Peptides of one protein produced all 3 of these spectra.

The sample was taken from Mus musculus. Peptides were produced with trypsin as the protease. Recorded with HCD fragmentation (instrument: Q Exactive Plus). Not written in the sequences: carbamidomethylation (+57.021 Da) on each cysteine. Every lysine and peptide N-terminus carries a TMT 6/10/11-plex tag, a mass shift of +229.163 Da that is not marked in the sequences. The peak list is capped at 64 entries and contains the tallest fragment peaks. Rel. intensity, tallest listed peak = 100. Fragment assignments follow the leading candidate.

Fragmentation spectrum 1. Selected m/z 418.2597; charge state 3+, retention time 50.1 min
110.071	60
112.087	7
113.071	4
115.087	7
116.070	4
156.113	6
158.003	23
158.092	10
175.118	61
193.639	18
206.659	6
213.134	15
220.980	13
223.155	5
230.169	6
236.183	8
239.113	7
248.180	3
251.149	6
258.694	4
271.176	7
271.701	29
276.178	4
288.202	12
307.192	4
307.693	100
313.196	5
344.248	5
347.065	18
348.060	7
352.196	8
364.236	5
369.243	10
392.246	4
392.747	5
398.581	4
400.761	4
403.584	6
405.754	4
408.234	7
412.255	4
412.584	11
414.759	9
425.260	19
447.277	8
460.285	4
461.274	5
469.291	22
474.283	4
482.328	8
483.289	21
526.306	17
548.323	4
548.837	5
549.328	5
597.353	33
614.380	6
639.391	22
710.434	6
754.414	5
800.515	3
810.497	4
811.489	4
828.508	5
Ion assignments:
ion	m/z
y1 +R	175.118
y2 +L	288.202
y3 +H	425.260
y3 2+	213.134
y4 +T	526.306
y5 +L	639.391
y6 +D	754.414
b1 2+ +R	193.639
b3 +LD	614.380
b3 2+	307.693
b4 2+ +L	364.236
b5 +T	828.508
b5 2+	414.759
b6 2+ +H	483.289
y1-NH3	158.092
y2-NH3	271.176
y3-NH3	408.234
b2-NH3	482.328
b3-NH3	597.353
b4-NH3	710.434
b5-H2O	810.497
b5-NH3	811.489
b5-H2O 2+	405.754
b6-H2O 2+	474.283
a5	800.515
precursor-H2O 3+	412.255
precursor-NH3 3+	412.584
internal HL-CO	223.155
internal TH	239.113
internal HL	251.149
internal LTH	352.196
Imm-H	110.071
Imm-R-NH3	112.087
cleaved tag	230.169
Match: RLDLTHLR
ID confidence: 0.99

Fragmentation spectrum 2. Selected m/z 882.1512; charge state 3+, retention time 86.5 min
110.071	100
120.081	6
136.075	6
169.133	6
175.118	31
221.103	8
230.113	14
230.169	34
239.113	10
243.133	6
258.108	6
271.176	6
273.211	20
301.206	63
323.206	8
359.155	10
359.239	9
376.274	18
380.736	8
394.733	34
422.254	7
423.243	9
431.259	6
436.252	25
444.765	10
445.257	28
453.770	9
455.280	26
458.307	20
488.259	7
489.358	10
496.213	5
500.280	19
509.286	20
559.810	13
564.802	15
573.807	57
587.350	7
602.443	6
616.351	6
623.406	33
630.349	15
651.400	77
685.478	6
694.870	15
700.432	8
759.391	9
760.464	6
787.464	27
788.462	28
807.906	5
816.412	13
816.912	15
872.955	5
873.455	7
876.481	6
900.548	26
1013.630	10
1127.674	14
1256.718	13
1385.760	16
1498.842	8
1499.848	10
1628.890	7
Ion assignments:
ion	m/z
y1 +R	175.118
y3 +AI	359.239
y4 +V	458.307
y5 +E	587.350
y6 +L	700.432
y7 +S	787.464
y8 +L	900.548
y9 +L	1013.630
y10 +N	1127.674
y11 +E	1256.718
y12 +E	1385.760
y13 +I	1498.842
b1 +A	301.206
b3 +PG	455.280
b5 +PV	651.400
b6 +H	788.462
b6 2+	394.733
b7 2+ +T	445.257
b8 2+ +Q	509.286
b9 2+ +E	573.807
b10 2+ +I	630.349
b11 2+ +E	694.870
b12 2+ +E	759.391
b13 2+ +N	816.412
b14 2+ +L	872.955
y2-NH3	271.176
b7-H2O 2+	436.252
b8-H2O 2+	500.280
b9-H2O 2+	564.802
b13-NH3 2+	807.906
a1	273.211
a5	623.406
a6	760.464
precursor-NH3 3+	876.481
internal HT-H2O	221.103
internal TQ	230.113
internal HT	239.113
internal EI	243.133
internal QE	258.108
internal TQE	359.155
internal PGPVH	488.259
internal HTQE	496.213
Imm-H	110.071
cleaved tag	230.169
b13 2+ M+1	816.912
b14 2+ M+1	873.455
y13 M+1	1499.848
Match: APGPVHTQEIEENLLSLEVAIR
ID confidence: 0.99

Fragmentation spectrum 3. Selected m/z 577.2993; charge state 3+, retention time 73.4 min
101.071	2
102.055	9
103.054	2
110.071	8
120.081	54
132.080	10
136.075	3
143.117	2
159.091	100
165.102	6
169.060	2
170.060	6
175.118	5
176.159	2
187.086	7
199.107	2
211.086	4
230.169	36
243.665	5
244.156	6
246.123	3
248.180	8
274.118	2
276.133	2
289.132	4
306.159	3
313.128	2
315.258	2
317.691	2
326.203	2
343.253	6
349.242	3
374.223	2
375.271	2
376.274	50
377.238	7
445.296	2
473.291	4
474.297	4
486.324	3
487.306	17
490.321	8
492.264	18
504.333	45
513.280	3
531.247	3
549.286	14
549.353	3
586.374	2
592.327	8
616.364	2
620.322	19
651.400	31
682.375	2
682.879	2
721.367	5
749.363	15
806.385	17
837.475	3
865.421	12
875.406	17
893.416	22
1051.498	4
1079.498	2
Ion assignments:
ion	m/z
y1 +K	376.274
y2 +Q	504.333
y3 +F	651.400
y3 2+	326.203
y4 +W	837.475
b1 +F	377.238
b2 +D	492.264
b3 +G	549.286
b4 +A	620.322
b5 +E	749.363
b6 +G	806.385
b7 +S	893.416
b8 +W	1079.498
y2-H2O	486.324
y2-NH3	487.306
y2-NH3 2+	244.156
y3-NH3 2+	317.691
b7-H2O	875.406
a1	349.242
a4	592.327
a5	721.367
a7	865.421
a8	1051.498
internal SW-CO	246.123
internal SW	274.118
internal FQ	276.133
Imm-Q	101.071
Imm-E	102.055
Imm-F	120.081
Imm-W	159.091
cleaved tag	230.169
Match: FDGAEGSWFQK
ID confidence: 0.99

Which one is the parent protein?
Rho guanine nucleotide exchange factor 1 (Arhgef1, Q61210).

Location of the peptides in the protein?
FDGAEGSWFQK (499-509), RLDLTHLR (620-627), APGPVHTQEIEENLLSLEVAIR (860-881).

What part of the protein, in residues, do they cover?
Sequence coverage is 4% (41 of 920 residues).